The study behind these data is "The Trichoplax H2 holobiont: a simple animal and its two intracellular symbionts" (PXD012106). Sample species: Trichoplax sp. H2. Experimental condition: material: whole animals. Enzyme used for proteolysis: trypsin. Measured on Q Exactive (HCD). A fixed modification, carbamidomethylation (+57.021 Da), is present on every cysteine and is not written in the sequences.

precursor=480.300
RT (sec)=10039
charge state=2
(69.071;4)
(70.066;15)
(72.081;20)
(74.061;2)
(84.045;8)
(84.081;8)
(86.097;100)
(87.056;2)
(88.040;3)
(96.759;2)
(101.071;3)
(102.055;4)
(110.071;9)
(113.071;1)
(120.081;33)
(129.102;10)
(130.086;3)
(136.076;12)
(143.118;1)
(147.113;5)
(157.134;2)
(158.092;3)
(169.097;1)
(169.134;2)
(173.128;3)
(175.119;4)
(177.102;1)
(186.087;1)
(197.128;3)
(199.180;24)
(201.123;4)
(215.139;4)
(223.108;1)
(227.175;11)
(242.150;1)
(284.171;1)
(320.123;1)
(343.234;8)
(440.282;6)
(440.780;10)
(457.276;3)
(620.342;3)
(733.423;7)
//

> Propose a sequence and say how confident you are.
ILLYNPVK (almost certain)

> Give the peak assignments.
147.113 -> y_1, 343.234 -> y_3, 457.276 -> y_4, 620.342 -> y_5, 733.423 -> y_6, 227.175 -> b_2, 129.102 -> y_1-H2O, 130.086 -> y_1-NH3, 199.180 -> a_2, 169.134 -> int. PV-CO, 197.128 -> int. PV, 70.066 -> imm. P, 72.081 -> imm. V, 84.081 -> imm. K-NH3, 86.097 -> imm. L/I, 87.056 -> imm. N, 136.076 -> imm. Y

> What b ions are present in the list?
b2.

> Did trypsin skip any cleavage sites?
Zero missed sites.

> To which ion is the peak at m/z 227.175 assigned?
The m/z 227.175 peak is b_2, meaning the first 2 residues (IL), charge 1+.

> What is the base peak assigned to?
At m/z 86.097: imm. L/I, corresponding to the immonium ion of leucine or isoleucine.